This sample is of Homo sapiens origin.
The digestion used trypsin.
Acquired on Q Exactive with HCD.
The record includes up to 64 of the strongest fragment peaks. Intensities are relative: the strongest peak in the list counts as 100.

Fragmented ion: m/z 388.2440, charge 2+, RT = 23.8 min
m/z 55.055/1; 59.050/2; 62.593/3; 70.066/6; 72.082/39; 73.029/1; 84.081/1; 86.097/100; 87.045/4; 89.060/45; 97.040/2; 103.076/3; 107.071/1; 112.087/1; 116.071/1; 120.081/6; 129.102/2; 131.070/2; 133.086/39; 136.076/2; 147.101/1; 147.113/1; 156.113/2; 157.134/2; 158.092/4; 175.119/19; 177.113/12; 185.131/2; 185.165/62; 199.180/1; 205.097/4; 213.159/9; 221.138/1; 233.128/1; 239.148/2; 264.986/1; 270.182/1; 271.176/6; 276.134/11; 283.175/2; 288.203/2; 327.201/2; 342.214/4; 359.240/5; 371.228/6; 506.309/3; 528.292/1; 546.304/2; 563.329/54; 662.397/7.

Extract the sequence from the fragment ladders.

A precursor at m/z 388.2440 with charge 2+ means a neutral mass of 774.473 Da.

We read the y series from the C-terminus, starting from water plus a proton (19.018):
y1 175.119: +156.101 = R
y2 288.203: +113.084 = L/I
y3 359.240: +71.037 = A
y4 506.309: +147.069 = F
y5 563.329: +57.020 = G
y6 662.397: +99.068 = V
The gap from the last y ion to the whole peptide (MH+) is 113.08, which corresponds to L/I

The b ladder begins at 1.007 (a proton) and is read from the N-terminus:
b2 213.159: +212.152 = a gap that may be L/I + V (this step gives no order)
b3 270.182: +57.023 = G

For the matched peptide, LVGFALR, the calculated mass is 774.475 Da. The mass differences alone cannot distinguish L from I.

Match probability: 99%
Peak assignments: 175.119 = y1 | 288.203 = y2 | 359.240 = y3 | 506.309 = y4 | 563.329 = y5 | 662.397 = y6 | 213.159 = b2 | 270.182 = b3 | 158.092 = y1-17 | 271.176 = y2-17 | 342.214 = y3-17 | 546.304 = y5-17 | 185.165 = a2 | 205.097 = int. GF | 276.134 = int. GFA | 72.082 = Imm-V | 86.097 = Imm-L/I | 112.087 = Imm-R-17 | 120.081 = Imm-F